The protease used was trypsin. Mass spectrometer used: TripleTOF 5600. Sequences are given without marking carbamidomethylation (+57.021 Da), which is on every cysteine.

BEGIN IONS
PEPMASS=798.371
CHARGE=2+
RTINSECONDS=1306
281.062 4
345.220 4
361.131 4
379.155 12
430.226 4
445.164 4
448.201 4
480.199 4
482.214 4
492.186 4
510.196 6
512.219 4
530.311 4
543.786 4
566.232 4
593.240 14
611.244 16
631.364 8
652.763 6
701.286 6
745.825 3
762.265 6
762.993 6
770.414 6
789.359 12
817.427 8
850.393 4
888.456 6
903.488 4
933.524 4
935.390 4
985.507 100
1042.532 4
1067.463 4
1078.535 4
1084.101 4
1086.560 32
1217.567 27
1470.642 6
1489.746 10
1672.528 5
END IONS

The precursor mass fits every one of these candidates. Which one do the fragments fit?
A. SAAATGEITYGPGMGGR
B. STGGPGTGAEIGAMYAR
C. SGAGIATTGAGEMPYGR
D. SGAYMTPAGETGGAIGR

(D)

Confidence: 0.99
Explained peaks:
345.220  y3
379.155  b4
482.214  a5
492.186  b5-H2O
510.196  b5
530.311  y6
543.786  y12^2
593.240  b6-H2O
611.244  b6
631.364  y7
789.359  precursor-H2O^2
817.427  y9
888.456  y10
985.507  y11
1086.560  y12
1217.567  y13